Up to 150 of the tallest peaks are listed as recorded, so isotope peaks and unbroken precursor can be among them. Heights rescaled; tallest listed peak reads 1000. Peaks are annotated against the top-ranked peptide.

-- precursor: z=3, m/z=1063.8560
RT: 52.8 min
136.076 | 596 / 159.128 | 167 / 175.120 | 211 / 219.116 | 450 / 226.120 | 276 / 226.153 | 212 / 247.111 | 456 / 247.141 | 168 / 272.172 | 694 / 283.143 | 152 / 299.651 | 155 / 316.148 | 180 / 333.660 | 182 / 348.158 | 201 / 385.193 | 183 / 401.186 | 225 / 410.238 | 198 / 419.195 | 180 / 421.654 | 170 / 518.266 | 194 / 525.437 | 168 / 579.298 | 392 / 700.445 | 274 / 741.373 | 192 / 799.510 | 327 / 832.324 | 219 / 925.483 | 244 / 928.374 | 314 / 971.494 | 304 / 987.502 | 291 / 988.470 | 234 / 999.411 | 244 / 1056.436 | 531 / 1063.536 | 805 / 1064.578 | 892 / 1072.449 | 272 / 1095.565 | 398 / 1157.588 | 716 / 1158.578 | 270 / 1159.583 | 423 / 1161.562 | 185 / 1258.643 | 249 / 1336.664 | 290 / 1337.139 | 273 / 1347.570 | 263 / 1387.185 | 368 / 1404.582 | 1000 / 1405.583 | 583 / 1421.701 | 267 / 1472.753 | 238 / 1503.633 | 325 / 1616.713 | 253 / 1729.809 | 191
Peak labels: 175.120 y1; 928.374 y8; 999.411 y9; 1056.436 y10; 1347.570 y13; 1404.582 y14; 1503.633 y15; 1616.713 y16; 1729.809 y17; 1336.664 y26 2+; 1421.701 y28 2+; 247.111 b2; 348.158 b3; 419.195 b4; 518.266 b5; 987.502 b10; 401.186 b4-H2O; 219.116 a2; 226.153 PK internal; 136.076 imm(Y); 1405.583 y14 M+1
Rank 1: M(+15.99)VTAVANANVPKFTIIVGGSFGAGNYAMC(+57.02)GR
Assignment confidence: 0.90
Modified residues: oxidation on M1 and carbamidomethylation on C29 | Formula: C139H221N39O41S3 | Calculated monoisotopic mass: 3188.5569 Da | Mass error: -3.4 ppm | Backbone bonds with an ion: 14 of 30 | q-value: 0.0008 | Protein match: Propionyl CoA carboxylase beta subunit (lpg1827, Q5ZUH1) | Position in protein: 397-427 | Residues whose order the peaks leave open: M1-V2, A6-V10, P11-T14, G19-F21, G24-G30

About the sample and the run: Species in the dataset: Legionella pneumophila subsp. pneumophila and Legionella pneumophila subsp. pneumophila str. Philadelphia 1. Sample conditions: strain: Philadelphia 1 (ATCC 33152); extract: StrepXT affinity purification, SDS-PAGE gel band. Digestion: trypsin. Run on Orbitrap Exploris 240.